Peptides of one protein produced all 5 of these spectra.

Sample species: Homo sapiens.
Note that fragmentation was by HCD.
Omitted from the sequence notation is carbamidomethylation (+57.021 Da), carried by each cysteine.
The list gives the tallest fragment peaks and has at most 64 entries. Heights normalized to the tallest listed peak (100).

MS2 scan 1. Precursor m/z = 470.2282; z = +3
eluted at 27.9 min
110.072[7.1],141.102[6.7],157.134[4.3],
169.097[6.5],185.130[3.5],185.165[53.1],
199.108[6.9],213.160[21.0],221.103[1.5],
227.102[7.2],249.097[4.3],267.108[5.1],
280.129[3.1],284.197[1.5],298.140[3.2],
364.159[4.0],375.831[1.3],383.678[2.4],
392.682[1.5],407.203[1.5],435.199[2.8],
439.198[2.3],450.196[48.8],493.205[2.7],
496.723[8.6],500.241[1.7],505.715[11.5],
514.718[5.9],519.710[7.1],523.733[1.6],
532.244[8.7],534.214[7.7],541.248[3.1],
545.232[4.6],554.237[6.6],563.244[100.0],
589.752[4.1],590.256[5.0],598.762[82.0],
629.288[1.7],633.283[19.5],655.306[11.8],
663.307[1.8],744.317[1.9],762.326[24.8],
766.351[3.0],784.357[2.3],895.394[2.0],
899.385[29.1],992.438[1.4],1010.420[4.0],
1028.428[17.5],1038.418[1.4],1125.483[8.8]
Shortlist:
1. VLAPEHEVREDD	very high, 99%
Ion assignments: 110.07 is imm. H; 141.10 is int AP-28; 157.13 is int LA-28; 169.10 is int AP; 185.13 is int LA; 185.17 is a2; 199.11 is int PE-28; 213.16 is b2; 227.10 is int PE; 249.10 is int EH-18; 267.11 is int EH; 280.13 is int APE-18; 284.20 is b3; 298.14 is int APE; 364.16 is int PEH; 375.83 is y9^3; 435.20 is int APEH; 450.20 is y7^2; 493.21 is int PEHE; 505.72 is y8-18^2; 514.72 is y8^2; 534.21 is y4; 554.24 is y9-18^2; 563.24 is y9^2; 589.75 is y10-18^2; 590.26 is y10-18^2 iso1; 598.76 is y10^2; 633.28 is y5; 655.31 is y11^2; 744.32 is y6-18; 762.33 is y6; 899.39 is y7; 1010.42 is y8-18; 1028.43 is y8; 1125.48 is y9

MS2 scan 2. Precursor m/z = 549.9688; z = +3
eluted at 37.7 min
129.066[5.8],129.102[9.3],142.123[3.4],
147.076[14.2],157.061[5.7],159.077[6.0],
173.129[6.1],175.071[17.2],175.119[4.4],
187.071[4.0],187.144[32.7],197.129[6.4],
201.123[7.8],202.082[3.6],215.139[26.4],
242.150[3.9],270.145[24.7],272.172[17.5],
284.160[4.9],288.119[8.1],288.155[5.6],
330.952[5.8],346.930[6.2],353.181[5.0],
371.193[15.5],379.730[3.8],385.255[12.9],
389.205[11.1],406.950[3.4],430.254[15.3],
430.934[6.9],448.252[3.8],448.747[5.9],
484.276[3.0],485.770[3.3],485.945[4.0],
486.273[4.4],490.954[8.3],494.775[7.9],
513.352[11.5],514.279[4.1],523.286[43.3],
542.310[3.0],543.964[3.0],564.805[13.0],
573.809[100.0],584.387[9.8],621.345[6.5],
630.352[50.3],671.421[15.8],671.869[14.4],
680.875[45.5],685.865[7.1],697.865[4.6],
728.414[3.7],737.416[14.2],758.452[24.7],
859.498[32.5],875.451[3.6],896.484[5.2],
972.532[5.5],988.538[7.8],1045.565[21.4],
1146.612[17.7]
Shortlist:
1. SSLTLTGETSSAKLPR	very high, 99%
Ion assignments: 147.08 is a2; 157.06 is b2-18; 159.08 is int TG; 173.13 is int SL-28; 175.07 is b2; 175.12 is y1; 187.07 is int GE; 187.14 is int LT-28; 197.13 is int LT-18; 201.12 is int SL; 215.14 is int LT; 270.15 is b3-18; 272.17 is y2; 288.12 is int TGE; 288.16 is b3; 371.19 is b4-18; 379.73 is y7^2; 385.26 is y3; 389.21 is b4; 430.25 is y8^2; 484.28 is b5-18; 485.77 is y9-18^2; 494.78 is y9^2; 513.35 is y4; 514.28 is y10-18^2; 523.29 is y10^2; 543.96 is p-18^3; 564.81 is y11-18^2; 573.81 is y11^2; 584.39 is y5; 621.35 is y12-18^2; 630.35 is y12^2; 671.42 is y6; 671.87 is y13-18^2; 680.88 is y13^2; 728.41 is y14-18^2; 737.42 is y14^2; 758.45 is y7; 859.50 is y8; 988.54 is y9; 1045.57 is y10; 1146.61 is y11

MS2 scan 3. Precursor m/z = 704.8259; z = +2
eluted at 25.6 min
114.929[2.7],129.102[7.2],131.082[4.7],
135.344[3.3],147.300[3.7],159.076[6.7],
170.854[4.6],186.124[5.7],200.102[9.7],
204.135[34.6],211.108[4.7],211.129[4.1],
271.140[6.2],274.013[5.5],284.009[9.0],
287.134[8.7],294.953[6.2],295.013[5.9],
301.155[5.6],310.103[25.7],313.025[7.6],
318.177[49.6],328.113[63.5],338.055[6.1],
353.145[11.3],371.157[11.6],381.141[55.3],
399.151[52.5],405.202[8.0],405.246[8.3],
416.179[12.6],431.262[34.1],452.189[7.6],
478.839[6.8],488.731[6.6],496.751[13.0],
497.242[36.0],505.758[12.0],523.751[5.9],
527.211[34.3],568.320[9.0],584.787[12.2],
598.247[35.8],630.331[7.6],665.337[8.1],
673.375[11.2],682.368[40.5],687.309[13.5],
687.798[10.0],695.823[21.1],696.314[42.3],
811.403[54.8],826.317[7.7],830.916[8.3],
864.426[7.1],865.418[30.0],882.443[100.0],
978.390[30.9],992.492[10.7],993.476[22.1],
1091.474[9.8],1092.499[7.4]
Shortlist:
1. (pyro)-QESAQAENHLNGK	very high, 99%
Ion assignments: 129.10 is y1-18; 131.08 is int SA-28; 159.08 is int SA; 186.12 is y2-18; 200.10 is int AQ; 204.14 is y2; 271.14 is int AQA; 287.13 is int SAQ; 301.16 is y3-17; 310.10 is b3-18; 318.18 is y3; 328.11 is b3; 371.16 is a4; 381.14 is b4-18; 399.15 is b4; 416.18 is int ESAQ; 431.26 is y4; 452.19 is int AENH; 496.75 is y9-18^2; 497.24 is y9-17^2; 505.76 is y9^2; 527.21 is b5; 568.32 is y5; 584.79 is y11^2; 598.25 is b6; 665.34 is y6-17; 682.37 is y6; 695.82 is p-18^2; 696.31 is p-17^2; 811.40 is y7; 864.43 is y8-18; 865.42 is y8-17; 882.44 is y8; 978.39 is b9; 992.49 is y9-18; 993.48 is y9-17; 1091.47 is b10

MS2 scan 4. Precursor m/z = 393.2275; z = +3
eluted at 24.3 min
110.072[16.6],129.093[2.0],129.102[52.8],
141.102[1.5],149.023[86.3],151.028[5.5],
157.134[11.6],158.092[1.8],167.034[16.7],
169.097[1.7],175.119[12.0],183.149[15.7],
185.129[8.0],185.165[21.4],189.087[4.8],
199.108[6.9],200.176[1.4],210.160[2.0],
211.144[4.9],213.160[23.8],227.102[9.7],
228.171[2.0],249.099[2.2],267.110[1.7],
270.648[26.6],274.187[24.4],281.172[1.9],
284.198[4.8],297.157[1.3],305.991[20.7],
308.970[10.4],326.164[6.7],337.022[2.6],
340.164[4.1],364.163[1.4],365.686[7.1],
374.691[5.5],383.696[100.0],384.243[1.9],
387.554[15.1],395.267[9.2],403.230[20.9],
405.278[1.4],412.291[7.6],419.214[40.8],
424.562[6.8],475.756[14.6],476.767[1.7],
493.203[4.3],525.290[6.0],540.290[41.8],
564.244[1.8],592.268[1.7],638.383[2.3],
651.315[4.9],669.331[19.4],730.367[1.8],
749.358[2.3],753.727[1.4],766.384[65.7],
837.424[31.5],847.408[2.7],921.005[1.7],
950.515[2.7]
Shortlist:
1. KVLAPEHEVR	very high, 99%
Ion assignments: 110.07 is imm. H; 141.10 is int AP-28; 157.13 is int LA-28; 158.09 is y1-17; 169.10 is int AP; 175.12 is y1; 185.13 is int LA; 185.17 is int VL-28; 199.11 is int PE-28; 200.18 is a2; 210.16 is b2-18; 211.14 is b2-17; 213.16 is int VL; 227.10 is int PE; 228.17 is b2; 249.10 is int EH-18; 267.11 is int EH; 270.65 is y4^2; 274.19 is y2; 284.20 is int VLA; 326.16 is y5-18^2; 364.16 is int PEH; 374.69 is y6-18^2; 383.70 is y6^2; 387.55 is p-17^3; 395.27 is b4-17; 403.23 is y3; 412.29 is b4; 419.21 is y7^2; 475.76 is y8^2; 493.20 is int PEHE; 525.29 is y9^2; 540.29 is y4; 592.27 is int PEHEV; 638.38 is b6; 651.32 is y5-18; 669.33 is y5; 749.36 is y6-17; 766.38 is y6; 837.42 is y7

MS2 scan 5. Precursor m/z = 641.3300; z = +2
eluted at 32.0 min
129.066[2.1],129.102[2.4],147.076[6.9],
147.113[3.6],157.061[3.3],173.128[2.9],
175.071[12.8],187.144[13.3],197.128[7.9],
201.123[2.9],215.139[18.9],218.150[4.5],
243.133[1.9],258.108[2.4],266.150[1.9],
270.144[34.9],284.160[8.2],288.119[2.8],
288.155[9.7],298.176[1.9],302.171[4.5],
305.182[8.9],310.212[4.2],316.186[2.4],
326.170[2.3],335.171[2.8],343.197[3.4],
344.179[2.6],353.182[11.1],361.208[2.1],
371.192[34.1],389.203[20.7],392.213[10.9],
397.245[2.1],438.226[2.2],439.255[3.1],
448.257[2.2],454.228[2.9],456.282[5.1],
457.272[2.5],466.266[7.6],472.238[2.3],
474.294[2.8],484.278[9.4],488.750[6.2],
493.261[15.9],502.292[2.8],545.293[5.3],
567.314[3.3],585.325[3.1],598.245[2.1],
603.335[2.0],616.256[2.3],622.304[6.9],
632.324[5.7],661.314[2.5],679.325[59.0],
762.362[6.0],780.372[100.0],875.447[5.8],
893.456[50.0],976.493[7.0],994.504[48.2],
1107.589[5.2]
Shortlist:
1. SSLTLTGETSSAK	very high, 99%
Ion assignments: 129.10 is y1-18; 147.08 is a2; 147.11 is y1; 157.06 is b2-18; 175.07 is b2; 187.14 is int LT-28; 197.13 is int LT-18; 201.12 is y2-17; 215.14 is int LT; 218.15 is y2; 270.14 is b3-18; 284.16 is int SLT-18; 288.12 is int TGE; 288.16 is b3; 298.18 is int TLT-18; 302.17 is int SLT; 305.18 is y3; 316.19 is int TLT; 361.21 is a4; 371.19 is b4-18; 389.20 is b4; 392.21 is y4; 438.23 is y9-18^2; 484.28 is b5-18; 488.75 is y10-18^2; 493.26 is y5; 545.29 is y11-18^2; 585.33 is b6-18; 603.34 is b6; 622.30 is y6; 632.32 is p-18^2; 661.31 is y7-18; 679.33 is y7; 762.36 is y8-18; 780.37 is y8; 875.45 is y9-18; 893.46 is y9; 976.49 is y10-18; 994.50 is y10; 1107.59 is y11

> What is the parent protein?
Intraflagellar transport protein 43 homolog (IFT43, Q96FT9).

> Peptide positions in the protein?
QESAQAENHLNGK (28-40), SSLTLTGETSSAK (42-54), SSLTLTGETSSAKLPR (42-57), KVLAPEHEVR (159-168), VLAPEHEVREDD (160-171).

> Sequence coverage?
Out of 208 residues, 42; that is 20%.